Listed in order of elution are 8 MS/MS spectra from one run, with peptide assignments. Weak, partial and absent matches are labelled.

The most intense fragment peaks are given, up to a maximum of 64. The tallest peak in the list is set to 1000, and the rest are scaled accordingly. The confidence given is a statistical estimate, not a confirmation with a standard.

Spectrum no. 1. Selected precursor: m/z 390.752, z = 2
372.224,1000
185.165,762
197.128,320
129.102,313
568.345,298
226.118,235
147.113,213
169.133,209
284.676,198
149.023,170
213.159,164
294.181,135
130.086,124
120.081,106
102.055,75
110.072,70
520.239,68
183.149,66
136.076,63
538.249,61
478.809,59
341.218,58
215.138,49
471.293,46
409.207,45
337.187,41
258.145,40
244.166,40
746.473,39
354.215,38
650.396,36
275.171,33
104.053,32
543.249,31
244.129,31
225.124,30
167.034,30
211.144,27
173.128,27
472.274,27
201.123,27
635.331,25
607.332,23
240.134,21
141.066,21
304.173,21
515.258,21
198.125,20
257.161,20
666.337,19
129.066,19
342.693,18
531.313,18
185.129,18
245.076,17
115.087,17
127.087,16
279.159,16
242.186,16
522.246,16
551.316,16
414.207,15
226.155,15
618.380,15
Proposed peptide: VLPVPQK [95%]
Peaks accounted for: 129.102 [y1-H2O], 130.086 [y1-NH3], 147.113 [y1], 169.133 [internal PV-CO], 183.149 [internal LP-CO], 185.165 [a2], 197.128 [internal PV], 198.125 [internal PQ-CO], 211.144 [internal LP], 213.159 [b2], 226.118 [internal PQ], 257.161 [y2-H2O], 258.145 [y2-NH3], 275.171 [y2], 284.676 [y5++], 294.181 [internal PVP], 341.218 [y6++], 354.215 [y3-H2O], 372.224 [y3], 471.293 [y4], 551.316 [y5-NH3], 568.345 [y5]

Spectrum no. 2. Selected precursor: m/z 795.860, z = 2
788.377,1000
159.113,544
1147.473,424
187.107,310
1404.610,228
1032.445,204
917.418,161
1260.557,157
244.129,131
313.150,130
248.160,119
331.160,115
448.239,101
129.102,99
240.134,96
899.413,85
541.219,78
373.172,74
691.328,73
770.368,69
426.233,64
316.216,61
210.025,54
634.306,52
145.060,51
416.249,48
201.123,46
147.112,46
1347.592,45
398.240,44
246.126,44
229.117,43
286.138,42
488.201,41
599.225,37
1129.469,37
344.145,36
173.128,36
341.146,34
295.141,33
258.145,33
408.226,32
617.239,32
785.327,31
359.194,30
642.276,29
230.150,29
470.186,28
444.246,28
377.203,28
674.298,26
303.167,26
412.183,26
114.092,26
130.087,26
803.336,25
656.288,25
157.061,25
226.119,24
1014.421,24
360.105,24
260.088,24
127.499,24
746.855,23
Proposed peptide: unassigned

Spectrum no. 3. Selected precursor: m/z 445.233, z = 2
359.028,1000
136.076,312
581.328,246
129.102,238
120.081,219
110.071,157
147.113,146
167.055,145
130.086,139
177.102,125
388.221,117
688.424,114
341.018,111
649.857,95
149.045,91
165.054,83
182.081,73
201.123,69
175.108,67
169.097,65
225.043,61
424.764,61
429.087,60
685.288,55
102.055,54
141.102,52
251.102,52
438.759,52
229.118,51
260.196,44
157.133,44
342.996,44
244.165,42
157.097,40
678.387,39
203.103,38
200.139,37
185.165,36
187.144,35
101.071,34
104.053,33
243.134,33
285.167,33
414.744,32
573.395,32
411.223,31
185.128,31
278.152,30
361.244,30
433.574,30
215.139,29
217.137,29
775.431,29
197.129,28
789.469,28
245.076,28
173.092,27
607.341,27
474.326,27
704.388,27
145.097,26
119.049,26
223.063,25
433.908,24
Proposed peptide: EGDNITLK [75%]
Peaks accounted for: 102.055 [a1], 129.102 [y1-H2O], 130.086 [y1-NH3], 147.113 [y1], 260.196 [y2], 361.244 [y3], 474.326 [y4]

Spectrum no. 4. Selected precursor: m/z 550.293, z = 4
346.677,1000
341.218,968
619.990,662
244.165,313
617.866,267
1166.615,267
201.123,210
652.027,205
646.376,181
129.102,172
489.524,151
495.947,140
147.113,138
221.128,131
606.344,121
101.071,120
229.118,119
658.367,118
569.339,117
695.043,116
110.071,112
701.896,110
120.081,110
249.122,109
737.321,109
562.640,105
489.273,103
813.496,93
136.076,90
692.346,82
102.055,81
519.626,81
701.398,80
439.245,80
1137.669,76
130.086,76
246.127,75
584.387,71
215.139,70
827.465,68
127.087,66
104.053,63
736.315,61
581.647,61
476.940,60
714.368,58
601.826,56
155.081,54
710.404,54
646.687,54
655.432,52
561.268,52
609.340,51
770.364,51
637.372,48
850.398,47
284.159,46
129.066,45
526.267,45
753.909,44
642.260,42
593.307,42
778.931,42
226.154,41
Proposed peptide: none found

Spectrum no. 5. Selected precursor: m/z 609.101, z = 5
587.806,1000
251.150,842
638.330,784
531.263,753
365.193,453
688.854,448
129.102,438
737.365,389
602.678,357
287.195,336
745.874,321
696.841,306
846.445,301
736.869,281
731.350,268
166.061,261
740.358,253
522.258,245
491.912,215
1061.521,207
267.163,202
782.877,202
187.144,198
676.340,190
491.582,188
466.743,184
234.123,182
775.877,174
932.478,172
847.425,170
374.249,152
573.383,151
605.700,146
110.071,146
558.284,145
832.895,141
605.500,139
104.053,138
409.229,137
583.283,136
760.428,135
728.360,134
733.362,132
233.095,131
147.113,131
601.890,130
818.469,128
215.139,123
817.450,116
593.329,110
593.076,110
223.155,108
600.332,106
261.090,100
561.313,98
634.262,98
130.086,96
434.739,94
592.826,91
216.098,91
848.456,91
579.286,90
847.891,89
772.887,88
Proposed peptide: unassigned

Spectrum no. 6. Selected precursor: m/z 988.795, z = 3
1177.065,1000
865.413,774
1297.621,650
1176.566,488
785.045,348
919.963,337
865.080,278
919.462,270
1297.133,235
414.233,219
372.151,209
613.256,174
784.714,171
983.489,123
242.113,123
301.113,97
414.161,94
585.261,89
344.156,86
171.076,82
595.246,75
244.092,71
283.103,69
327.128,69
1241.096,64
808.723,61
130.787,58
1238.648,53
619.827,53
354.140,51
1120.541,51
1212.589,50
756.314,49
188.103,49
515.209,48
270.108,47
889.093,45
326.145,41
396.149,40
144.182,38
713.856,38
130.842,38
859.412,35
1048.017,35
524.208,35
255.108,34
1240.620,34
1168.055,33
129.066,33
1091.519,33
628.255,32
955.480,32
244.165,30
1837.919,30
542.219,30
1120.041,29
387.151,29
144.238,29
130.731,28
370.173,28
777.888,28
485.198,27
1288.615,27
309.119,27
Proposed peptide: no peptide assigned

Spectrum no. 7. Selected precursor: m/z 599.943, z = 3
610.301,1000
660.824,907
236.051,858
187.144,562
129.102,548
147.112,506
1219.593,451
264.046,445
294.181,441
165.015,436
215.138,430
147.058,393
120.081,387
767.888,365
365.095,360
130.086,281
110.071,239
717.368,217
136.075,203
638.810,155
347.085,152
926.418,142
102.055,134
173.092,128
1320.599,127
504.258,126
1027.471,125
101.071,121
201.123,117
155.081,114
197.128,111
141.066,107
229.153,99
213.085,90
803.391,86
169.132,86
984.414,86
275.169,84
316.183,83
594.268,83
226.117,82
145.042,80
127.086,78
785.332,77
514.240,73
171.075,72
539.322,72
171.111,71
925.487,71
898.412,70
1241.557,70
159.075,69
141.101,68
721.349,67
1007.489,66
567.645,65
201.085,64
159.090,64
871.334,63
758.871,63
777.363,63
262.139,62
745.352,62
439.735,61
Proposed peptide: not identified

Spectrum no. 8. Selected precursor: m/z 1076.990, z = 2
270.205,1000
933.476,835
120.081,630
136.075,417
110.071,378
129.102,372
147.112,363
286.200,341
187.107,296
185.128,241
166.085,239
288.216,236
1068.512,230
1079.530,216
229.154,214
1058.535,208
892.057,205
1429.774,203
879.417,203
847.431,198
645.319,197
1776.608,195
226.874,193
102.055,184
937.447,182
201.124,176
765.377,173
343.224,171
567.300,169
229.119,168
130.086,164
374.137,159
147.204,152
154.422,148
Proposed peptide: unidentified

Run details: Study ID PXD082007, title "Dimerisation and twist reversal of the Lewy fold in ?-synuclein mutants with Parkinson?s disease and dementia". Origin (species): Homo sapiens. The sample: material: brain; extract: sarkosyl-insoluble fraction; method: label-free LC-MS/MS, Q Exactive Plus. Digestion of the proteins employed trypsin. Fragmentation | HCD.